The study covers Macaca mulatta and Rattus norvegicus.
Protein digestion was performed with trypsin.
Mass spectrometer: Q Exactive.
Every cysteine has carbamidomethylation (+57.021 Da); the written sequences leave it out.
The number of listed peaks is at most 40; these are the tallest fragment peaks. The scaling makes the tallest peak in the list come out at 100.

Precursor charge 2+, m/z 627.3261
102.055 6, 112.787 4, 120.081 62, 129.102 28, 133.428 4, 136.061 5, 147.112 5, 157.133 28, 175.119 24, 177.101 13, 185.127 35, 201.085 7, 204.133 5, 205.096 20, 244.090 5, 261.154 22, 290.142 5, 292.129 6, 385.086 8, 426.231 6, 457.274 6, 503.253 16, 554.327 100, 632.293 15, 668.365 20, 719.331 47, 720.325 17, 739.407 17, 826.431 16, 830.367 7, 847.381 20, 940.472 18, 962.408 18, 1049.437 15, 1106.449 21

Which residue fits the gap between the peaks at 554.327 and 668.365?
Measured gap 114.038 versus residue mass 114.043: a match to asparagine (N).

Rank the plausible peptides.
* IAENSANPPVGGK	0.99

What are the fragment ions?
imm. E at 102.055 | y1-18 at 129.102 | y1 at 147.112 | a2 at 157.133 | b2 at 185.127 | internal AE at 201.085 | y2 at 204.133 | internal EN at 244.090 | y3 at 261.154 | y5 at 457.274 | y6 at 554.327 | y7 at 668.365 | y8 at 739.407 | y9 at 826.431 | y10 at 940.472

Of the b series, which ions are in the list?
b2.

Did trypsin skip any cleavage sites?
Missed sites: 0.

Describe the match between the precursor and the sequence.
The computed m/z is 627.3279; the error is therefore -2.8 ppm.